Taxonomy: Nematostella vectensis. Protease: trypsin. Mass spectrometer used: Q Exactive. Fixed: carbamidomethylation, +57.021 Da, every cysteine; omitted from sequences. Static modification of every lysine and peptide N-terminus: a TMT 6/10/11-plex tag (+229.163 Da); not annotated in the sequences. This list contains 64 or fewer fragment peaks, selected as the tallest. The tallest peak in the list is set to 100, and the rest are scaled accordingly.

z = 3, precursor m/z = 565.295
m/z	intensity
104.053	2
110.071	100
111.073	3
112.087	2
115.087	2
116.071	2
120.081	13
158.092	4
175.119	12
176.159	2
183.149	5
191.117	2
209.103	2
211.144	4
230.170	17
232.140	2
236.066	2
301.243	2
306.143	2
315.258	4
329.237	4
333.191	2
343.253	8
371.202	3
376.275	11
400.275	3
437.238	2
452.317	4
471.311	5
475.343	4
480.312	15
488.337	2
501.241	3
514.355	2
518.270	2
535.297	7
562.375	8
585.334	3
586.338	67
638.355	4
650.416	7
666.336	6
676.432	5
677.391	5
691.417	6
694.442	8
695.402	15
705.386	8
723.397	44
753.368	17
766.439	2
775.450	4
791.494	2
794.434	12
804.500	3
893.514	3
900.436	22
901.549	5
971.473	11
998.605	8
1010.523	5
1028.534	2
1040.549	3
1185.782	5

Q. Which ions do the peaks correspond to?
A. {"175.12": "y1", "535.30": "y5", "666.34": "y6", "753.37": "y7", "900.44": "y8", "971.47": "y9", "329.24": "b1", "400.28": "b2", "471.31": "b3", "586.34": "b4", "723.40": "b5", "794.43": "b6", "1028.53": "b8", "158.09": "y1-NH3", "371.20": "y4-NH3", "518.27": "y5-NH3", "705.39": "b5-H2O", "1010.52": "b8-H2O", "301.24": "a1", "695.40": "a5", "766.44": "a6", "209.10": "int. HA", "306.14": "int. AFS", "104.05": "M immonium", "110.07": "H immonium", "112.09": "R-NH3 immonium", "120.08": "F immonium", "230.17": "cleaved tag", "111.07": "H immonium M+1"}

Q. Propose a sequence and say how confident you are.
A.
1. VAADHAFSMFGGVR: very high, 99%

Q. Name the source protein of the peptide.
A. Uncharacterized protein (NEMVEDRAFT_v1g207295, A7S5X4), residues 362 to 375.

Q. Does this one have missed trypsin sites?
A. It has none.

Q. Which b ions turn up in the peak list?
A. b1, b2, b3, b4, b5, b6 and b8.

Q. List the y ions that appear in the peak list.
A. y1, y5, y6, y7, y8 and y9.